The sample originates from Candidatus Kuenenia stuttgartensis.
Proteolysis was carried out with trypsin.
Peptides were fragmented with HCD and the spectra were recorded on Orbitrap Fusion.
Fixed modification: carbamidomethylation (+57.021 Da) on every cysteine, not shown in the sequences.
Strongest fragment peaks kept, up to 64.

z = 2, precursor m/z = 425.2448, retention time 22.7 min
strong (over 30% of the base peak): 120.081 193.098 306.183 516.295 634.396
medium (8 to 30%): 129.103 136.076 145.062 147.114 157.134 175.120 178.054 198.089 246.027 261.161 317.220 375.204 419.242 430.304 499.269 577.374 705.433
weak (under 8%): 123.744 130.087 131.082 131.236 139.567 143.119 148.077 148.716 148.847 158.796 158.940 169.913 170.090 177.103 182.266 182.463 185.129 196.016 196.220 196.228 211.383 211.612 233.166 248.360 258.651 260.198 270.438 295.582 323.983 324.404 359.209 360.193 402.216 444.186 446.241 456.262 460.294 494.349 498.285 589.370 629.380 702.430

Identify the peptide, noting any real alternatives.
GSAGFLGLK (prob. 0.99)

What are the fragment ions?
120.08 F immonium
129.10 y1-18
130.09 y1-17
145.06 b2
147.11 y1
198.09 b3-18
260.20 y2
317.22 y3
375.20 internal GFLG
430.30 y4
577.37 y5
634.40 y6
705.43 y7